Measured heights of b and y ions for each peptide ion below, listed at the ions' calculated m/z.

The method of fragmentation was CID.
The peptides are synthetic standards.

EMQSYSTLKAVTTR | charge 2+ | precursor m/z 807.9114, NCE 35
261.09=1 [b2]
276.17=2 [y2]
377.21=22 [y3]
389.15=6 [b3]
445.28=3 [y8 2+]
476.18=29 [b4]
476.28=29 [y4]
488.79=5 [y9 2+]
547.32=66 [y5]
570.27=4 [b10 2+]
570.32=4 [y10 2+]
613.84=18 [y11 2+]
639.24=5 [b5]
670.33=17 [b12 2+]
675.41=57 [y6]
677.87=27 [y12 2+]
720.86=4 [b13 2+]
726.28=8 [b6]
743.39=88 [y13 2+]
788.50=32 [y7]
827.32=2 [b7]
889.55=31 [y8]
940.41=10 [b8]
976.58=100 [y9]
1068.50=2 [b9]
1139.54=45 [b10]
1139.64=45 [y10]
1226.67=39 [y11]
1238.61=17 [b11]
1339.66=4 [b12]
1354.73=13 [y12]
1440.70=8 [b13]
1485.77=2 [y13]

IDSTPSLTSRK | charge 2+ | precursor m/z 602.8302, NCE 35
229.12=10 [b2]
303.21=1 [y2]
316.15=3 [b3]
346.21=1 [y6 2+]
390.25=4 [y3]
394.73=42 [y7 2+]
417.20=7 [b4]
445.26=9 [y8 2+]
488.77=98 [y9 2+]
491.29=14 [y4]
514.25=1 [b5]
529.78=6 [b10 2+]
546.29=17 [y10 2+]
691.41=6 [y6]
714.37=1 [b7]
788.46=100 [y7]
815.41=1 [b8]
889.51=12 [y8]
902.45=2 [b9]
976.54=7 [y9]
1058.55=6 [b10]
1091.57=4 [y10]

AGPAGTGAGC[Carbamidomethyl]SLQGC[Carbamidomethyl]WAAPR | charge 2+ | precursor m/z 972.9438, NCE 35
272.17=9 [y2]
297.16=2 [b4]
343.21=16 [y3]
354.18=3 [b5]
414.25=17 [y4]
455.22=8 [b6]
512.25=1 [b7]
573.28=1 [y10 2+]
583.28=3 [b8]
600.33=22 [y5]
640.30=1 [b9]
653.29=18 [y11 2+]
745.84=1 [y14 2+]
760.36=15 [y6]
796.36=5 [y15 2+]
800.34=3 [b10]
817.38=73 [y7]
824.87=19 [y16 2+]
860.39=1 [y17 2+]
887.37=2 [b11]
908.91=100 [y18 2+]
937.43=20 [y19 2+]
945.44=39 [y8]
1000.45=7 [b12]
1058.52=13 [y9]
1128.51=25 [b13]
1145.55=32 [y10]
1185.53=2 [b14]
1305.58=15 [y11]
1345.56=6 [b15]
1362.60=60 [y12]
1433.64=14 [y13]
1490.66=35 [y14]
1531.64=8 [b16]
1591.71=9 [y15]
1602.68=17 [b17]
1648.73=12 [y16]
1673.72=56 [b18]
1719.77=1 [y17]
1770.77=3 [b19]

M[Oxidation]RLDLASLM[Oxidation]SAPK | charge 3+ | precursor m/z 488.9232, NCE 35
147.11=3 [y1]
158.10=1 [y3 2+]
209.12=2 [b3 2+]
244.17=67 [y2]
266.63=3 [b4 2+]
275.14=2 [y5 2+]
304.14=1 [b2]
315.20=16 [y3]
323.17=10 [b5 2+]
331.68=12 [y6 2+]
358.69=45 [b6 2+]
375.20=63 [y7 2+]
402.21=71 [b7 2+]
402.23=71 [y4]
410.72=22 [y8 2+]
417.23=3 [b3]
458.75=32 [b8 2+]
532.25=59 [b4]
532.27=59 [b9 2+]
549.27=67 [y5]
575.78=29 [b10 2+]
581.31=1 [y11 2+]
611.30=100 [b11 2+]
645.34=40 [b5]
659.83=19 [b12 2+]
662.35=24 [y6]
716.38=32 [b6]
749.39=63 [y7]
803.41=15 [b7]
820.42=4 [y8]
916.49=2 [b8]
933.51=1 [y9]
1048.53=1 [y10]
1063.53=1 [b9]
1150.56=1 [b10]
1221.60=1 [b11]

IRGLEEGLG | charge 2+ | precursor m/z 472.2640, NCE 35
189.12=2 [y2]
246.14=1 [y3]
270.19=2 [b2]
327.21=1 [b3]
349.70=1 [b6 2+]
375.19=4 [y4]
378.21=6 [b7 2+]
415.72=1 [y8 2+]
434.75=100 [b8 2+]
440.30=3 [b4]
504.23=1 [y5]
569.34=6 [b5]
617.31=1 [y6]
674.34=1 [y7]
698.38=7 [b6]
755.40=23 [b7]
830.44=1 [y8]
868.49=1 [b8]

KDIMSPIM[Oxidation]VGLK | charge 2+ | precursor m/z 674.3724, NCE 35
244.13=20 [b2]
260.20=67 [y2]
317.22=16 [y3]
336.67=1 [b6 2+]
357.21=11 [b3]
387.23=7 [y7 2+]
393.21=1 [b7 2+]
416.29=17 [y4]
466.73=12 [b8 2+]
488.25=53 [b4]
496.27=14 [y9 2+]
516.27=10 [b9 2+]
552.81=8 [y10 2+]
563.32=6 [y5]
575.29=12 [b5]
601.32=8 [b11 2+]
610.32=28 [y11 2+]
773.46=4 [y7]
785.42=12 [b7]
860.49=100 [y8]
932.46=20 [b8]
991.53=25 [y9]
1031.53=22 [b9]
1088.55=28 [b10]
1104.62=26 [y10]
1201.63=69 [b11]
1219.64=65 [y11]

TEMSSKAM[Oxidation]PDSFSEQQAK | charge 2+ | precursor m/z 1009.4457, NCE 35
346.21=3 [y3]
362.14=4 [b3]
449.17=2 [b4]
474.27=6 [y4]
490.21=1 [b9 2+]
520.24=2 [y9 2+]
536.20=2 [b5]
591.24=1 [b11 2+]
603.31=4 [y5]
664.30=5 [b6]
690.34=15 [y6]
708.29=1 [b13 2+]
735.33=19 [b7]
741.85=4 [y13 2+]
772.82=1 [b14 2+]
785.36=4 [y14 2+]
828.88=4 [y15 2+]
836.85=2 [b15 2+]
837.41=8 [y7]
882.37=41 [b8]
894.40=33 [y16 2+]
900.87=3 [b16 2+]
924.44=55 [y8]
936.39=7 [b17 2+]
958.92=2 [y17 2+]
979.42=8 [b9]
1039.47=5 [y9]
1094.45=28 [b10]
1136.52=100 [y10]
1181.48=4 [b11]
1283.56=22 [y11]
1328.55=7 [b12]
1354.59=28 [y12]
1415.58=1 [b13]
1482.69=4 [y13]
1544.62=4 [b14]
1569.72=3 [y14]
1656.75=2 [y15]
1672.68=2 [b15]
1800.74=1 [b16]
1871.78=1 [b17]